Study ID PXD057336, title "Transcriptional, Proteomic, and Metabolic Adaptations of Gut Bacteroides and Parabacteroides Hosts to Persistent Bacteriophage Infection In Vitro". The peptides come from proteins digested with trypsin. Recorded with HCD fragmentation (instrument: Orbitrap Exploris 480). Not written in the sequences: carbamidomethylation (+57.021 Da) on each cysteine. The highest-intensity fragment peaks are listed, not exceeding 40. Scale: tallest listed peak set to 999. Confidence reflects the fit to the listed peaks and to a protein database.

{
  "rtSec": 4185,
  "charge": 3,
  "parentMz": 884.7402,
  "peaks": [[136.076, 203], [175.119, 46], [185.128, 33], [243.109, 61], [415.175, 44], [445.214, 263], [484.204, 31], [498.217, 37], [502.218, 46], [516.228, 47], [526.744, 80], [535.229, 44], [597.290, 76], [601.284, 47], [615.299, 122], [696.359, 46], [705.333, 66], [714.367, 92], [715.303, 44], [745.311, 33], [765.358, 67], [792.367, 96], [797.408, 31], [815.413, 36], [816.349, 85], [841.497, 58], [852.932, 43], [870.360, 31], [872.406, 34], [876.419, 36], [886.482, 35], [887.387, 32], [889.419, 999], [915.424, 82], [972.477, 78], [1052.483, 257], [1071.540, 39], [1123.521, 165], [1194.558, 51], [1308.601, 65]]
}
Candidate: LADDTVVTGTNQENAAYPSGLCAER
Reliability: probable, 90%
Modified residues: only the fixed ones
Theoretical neutral mass: 2651.2133 Da
Error: -5.5 ppm
Explained intensity: 77%
Bonds covered: 14 of 24
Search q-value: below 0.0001
Source protein: Cytidine deaminase (cdd, A0A3E4KQJ2)
Order not shown by the fragments: L1-A2, D3-T5, G9-E13, G20-L21, C22-E24
Peak assignments: y8 (889.419), y8^2 (445.214), y9 (1052.483), imm Y (136.076), y10 (1123.521), b6 (615.299), y7 (792.367), b7 (714.367), y9^2 (526.744), b6-H2O (597.290), y6 (705.333), y12 (1308.601), int NQ (243.109), y11 (1194.558), b5 (516.228), b7-H2O (696.359), y1 (175.119), y4 (535.229), b5-H2O (498.217), b8 (815.413), b2 (185.128), b8-H2O (797.408)